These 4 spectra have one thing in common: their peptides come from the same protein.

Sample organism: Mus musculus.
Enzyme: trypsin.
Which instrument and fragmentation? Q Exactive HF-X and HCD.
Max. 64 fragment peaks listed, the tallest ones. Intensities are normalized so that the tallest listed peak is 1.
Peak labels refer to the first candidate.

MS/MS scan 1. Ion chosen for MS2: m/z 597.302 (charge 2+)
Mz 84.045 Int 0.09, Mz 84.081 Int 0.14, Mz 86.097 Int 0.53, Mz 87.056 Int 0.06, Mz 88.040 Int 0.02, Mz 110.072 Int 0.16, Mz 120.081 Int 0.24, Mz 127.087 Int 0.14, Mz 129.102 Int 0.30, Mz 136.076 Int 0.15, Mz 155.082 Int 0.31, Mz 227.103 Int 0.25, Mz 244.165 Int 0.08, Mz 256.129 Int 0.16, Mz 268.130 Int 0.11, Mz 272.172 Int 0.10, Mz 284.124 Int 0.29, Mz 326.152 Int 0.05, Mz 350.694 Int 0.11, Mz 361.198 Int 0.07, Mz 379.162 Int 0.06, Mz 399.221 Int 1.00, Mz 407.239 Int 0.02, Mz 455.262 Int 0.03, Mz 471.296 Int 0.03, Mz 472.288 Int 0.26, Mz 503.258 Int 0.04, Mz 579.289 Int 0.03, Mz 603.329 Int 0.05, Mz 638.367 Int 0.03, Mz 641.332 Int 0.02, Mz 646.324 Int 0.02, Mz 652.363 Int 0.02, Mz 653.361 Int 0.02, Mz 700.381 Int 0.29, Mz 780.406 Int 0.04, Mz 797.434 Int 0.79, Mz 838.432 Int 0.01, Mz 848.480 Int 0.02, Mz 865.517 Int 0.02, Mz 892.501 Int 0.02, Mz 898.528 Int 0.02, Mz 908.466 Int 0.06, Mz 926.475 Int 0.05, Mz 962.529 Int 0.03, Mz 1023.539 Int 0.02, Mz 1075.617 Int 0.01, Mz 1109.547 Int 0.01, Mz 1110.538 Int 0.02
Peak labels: 472.288 (y4) | 603.329 (y5 +M) | 700.381 (y6 +P) | 350.694 (y6++) | 797.434 (y7 +P) | 399.221 (y7++) | 926.475 (y8 +E) | 1023.539 (y9 +P) | 268.130 (b3 +[Acetyl]-AGP) | 455.262 (y4-NH3) | 780.406 (y7-NH3) | 908.466 (y8-H2O) | 503.258 (y9-H2O++) | 379.162 (b4-H2O) | 127.087 (internal GP-CO) | 155.082 (internal GP) | 227.103 (internal PE) | 284.124 (internal GPE) | 326.152 (internal PPM) | 84.045 (imm E-H2O) | 86.097 (imm L/I)
Potential peptides:
1. [Acetyl]-AGPEPPMPLSR (99%)

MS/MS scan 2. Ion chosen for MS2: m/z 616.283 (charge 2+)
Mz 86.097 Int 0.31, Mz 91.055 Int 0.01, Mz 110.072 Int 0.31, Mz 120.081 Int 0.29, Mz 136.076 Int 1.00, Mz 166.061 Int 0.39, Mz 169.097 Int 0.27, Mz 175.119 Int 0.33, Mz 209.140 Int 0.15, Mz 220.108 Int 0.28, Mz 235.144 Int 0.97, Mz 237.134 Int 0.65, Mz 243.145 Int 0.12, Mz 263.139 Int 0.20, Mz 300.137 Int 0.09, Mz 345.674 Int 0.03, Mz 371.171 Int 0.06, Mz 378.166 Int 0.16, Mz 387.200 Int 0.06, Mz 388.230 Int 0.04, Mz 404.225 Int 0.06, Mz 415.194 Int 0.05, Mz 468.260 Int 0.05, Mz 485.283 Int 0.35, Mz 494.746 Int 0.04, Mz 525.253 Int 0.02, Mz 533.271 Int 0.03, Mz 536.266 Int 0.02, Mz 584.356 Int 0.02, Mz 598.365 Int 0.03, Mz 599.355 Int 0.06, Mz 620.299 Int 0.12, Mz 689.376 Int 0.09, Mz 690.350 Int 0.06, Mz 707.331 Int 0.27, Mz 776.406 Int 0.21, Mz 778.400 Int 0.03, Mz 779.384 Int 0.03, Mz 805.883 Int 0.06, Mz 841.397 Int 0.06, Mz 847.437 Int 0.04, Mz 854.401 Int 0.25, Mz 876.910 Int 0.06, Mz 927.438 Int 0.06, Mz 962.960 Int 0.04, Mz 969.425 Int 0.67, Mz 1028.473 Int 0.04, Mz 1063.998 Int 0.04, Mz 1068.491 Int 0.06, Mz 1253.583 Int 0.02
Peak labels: 175.119 (y1 +R) | 404.225 (y3 +TQ) | 533.271 (y4 +E) | 620.299 (y5 +S) | 707.331 (y6 +S) | 854.401 (y7 +F) | 969.425 (y8 +D) | 1068.491 (y9 +V) | 263.139 (b2 +YV) | 378.166 (b3 +D) | 387.200 (y3-NH3) | 235.144 (a2) | 120.081 (imm F) | 136.076 (imm Y)
Potential peptides:
1. YVDFSSETQR (99%)

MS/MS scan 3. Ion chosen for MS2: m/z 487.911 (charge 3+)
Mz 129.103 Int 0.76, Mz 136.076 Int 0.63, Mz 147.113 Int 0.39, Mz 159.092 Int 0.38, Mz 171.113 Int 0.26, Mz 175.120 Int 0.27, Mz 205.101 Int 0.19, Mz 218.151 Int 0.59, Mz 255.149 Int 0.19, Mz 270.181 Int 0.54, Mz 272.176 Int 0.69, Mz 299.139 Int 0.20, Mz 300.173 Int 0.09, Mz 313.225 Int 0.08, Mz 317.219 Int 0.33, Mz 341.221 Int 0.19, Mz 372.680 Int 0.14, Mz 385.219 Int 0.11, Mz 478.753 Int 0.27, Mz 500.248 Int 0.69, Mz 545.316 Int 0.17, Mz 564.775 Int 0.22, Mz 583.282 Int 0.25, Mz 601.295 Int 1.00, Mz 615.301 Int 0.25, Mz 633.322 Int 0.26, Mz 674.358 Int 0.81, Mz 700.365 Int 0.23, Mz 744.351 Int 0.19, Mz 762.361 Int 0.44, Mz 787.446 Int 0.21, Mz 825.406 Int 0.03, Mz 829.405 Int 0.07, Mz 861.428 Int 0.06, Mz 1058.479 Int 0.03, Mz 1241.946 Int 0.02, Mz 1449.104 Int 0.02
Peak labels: 147.113 (y1 +K) | 633.322 (y5) | 762.361 (y6 +E) | 861.428 (y7 +V) | 385.219 (b3 +RLD) | 500.248 (b4 +D) | 601.295 (b5 +T) | 700.365 (b6 +V) | 829.405 (b7 +E) | 1058.479 (b9 +ND) | 129.103 (y1-H2O) | 744.351 (y6-H2O) | 372.680 (y6-H2O++) | 583.282 (b5-H2O)
Potential peptides:
1. RLDDTVENDKEK (99%)

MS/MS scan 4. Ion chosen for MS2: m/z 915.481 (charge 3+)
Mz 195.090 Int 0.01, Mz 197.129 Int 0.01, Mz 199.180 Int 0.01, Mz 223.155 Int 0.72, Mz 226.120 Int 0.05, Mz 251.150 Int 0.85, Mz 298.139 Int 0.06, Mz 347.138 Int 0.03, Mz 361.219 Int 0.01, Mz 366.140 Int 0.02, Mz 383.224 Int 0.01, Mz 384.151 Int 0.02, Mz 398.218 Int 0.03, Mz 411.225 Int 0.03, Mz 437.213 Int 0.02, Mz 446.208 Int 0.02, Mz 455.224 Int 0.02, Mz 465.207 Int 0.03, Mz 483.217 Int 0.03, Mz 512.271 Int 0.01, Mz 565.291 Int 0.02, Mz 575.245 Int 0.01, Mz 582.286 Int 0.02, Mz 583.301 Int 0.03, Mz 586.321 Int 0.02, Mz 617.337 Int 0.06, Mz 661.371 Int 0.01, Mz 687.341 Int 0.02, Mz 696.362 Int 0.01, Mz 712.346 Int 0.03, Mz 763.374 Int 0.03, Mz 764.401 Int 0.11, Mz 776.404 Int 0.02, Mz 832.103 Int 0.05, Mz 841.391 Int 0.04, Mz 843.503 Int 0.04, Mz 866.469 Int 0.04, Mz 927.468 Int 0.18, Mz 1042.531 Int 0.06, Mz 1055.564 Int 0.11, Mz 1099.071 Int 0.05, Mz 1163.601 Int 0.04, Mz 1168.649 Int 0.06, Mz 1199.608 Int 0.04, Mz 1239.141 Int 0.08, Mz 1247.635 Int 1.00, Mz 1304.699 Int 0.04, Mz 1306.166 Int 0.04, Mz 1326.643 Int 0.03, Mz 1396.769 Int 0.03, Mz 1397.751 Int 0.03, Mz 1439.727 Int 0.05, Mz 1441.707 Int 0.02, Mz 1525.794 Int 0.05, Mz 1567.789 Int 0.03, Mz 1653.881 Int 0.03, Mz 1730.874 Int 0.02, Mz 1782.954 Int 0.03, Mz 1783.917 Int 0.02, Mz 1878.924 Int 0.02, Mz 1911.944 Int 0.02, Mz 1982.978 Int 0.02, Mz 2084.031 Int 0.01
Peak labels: 361.219 (y3 +SVR) | 617.337 (y6 +GAQ) | 764.401 (y7 +F) | 927.468 (y8 +Y) | 1055.564 (y9 +K) | 1168.649 (y10 +L) | 1396.769 (y12 +DL) | 1525.794 (y13 +E) | 1653.881 (y14 +K) | 1782.954 (y15 +E) | 1911.944 (y16 +E) | 2084.031 (y18 +TA) | 1042.531 (y18++) | 1099.071 (y19++ +L) | 1163.601 (y20++ +E) | 1247.635 (y22++ +PA) | 832.103 (y22+++) | 251.150 (b2 +HL) | 661.371 (b6) | 455.224 (y8-H2O++) | 1239.141 (y22-NH3++) | 223.155 (a2) | 298.139 (internal PAE) | 411.225 (internal LPAE) | 512.271 (internal PAELT)
Potential peptides:
1. HLPAELTAEEKEDLLKYFGAQSVR (99%)

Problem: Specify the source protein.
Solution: RNA-binding region-containing protein 3 (Rnpc3, Q3UZ01).

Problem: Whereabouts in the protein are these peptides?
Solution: AGPEPPMPLSR (2-12), HLPAELTAEEKEDLLKYFGAQSVR (33-56), RLDDTVENDKEK (120-131), YVDFSSETQR (441-450).

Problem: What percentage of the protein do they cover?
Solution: 57 of 514 residues (11%).